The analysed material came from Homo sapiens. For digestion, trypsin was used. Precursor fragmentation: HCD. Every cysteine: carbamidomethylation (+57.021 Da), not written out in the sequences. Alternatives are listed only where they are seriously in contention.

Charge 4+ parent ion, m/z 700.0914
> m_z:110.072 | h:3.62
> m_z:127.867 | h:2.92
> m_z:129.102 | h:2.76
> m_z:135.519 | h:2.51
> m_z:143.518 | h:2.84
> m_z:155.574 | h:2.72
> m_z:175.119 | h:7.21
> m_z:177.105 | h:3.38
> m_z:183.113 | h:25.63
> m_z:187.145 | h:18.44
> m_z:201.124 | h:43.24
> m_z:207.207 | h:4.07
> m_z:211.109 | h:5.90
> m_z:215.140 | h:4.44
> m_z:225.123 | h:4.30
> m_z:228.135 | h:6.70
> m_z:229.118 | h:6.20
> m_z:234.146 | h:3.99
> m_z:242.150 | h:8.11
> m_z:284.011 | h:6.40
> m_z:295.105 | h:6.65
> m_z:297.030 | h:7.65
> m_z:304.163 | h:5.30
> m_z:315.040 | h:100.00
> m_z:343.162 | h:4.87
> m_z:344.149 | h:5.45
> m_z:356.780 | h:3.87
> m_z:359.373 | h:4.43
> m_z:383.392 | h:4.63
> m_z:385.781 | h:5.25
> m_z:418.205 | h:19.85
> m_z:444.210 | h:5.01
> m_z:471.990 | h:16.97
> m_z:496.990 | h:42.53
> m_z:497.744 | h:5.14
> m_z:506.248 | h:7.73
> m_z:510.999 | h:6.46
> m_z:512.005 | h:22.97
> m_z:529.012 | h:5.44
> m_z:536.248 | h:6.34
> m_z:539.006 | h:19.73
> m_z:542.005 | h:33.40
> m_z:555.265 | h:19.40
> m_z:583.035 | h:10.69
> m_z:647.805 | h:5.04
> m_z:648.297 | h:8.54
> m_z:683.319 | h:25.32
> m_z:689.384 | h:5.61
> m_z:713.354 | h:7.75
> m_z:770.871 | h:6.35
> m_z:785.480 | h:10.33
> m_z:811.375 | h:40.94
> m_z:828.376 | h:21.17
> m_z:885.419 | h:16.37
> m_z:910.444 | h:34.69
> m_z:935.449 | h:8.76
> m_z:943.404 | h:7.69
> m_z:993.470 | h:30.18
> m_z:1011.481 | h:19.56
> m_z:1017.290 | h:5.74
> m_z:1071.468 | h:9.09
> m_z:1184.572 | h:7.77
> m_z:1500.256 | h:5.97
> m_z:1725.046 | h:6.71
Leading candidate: EVTSHFQVTLNDIQLQMEQHNER isolated at M+1
Chance of being right: 50%
Competing matches: EVTSHFQVTLN[Deamidated]DIQLQMEQHNER (confidence 40%)
The 1 Da shift has two readings: isotope or deamidation.
From protein: Alpha-taxilin (TXLNA, P40222) | Residues: 272-294 | Organism: Homo sapiens | Neutral mass: 2796.336 Da (M+1 peak)
Fragment annotation (top candidate):
immonium H 110.072
y1 175.119
a2 201.124
b2-18 211.109
b2 229.118
y2 304.163
int(LND) 343.162
y3 418.205
int(TLND) 444.210
b9-18^2+ 506.248
b5-18 536.248
y4 555.265
y10-18^2+ 647.805
y10-17^2+ 648.297
y5 683.319
y11^2+ 713.354
y12^2+ 770.871
b7-18 811.375
b8-18 910.444
y7 943.404
b9-18 1011.481
y8 1071.468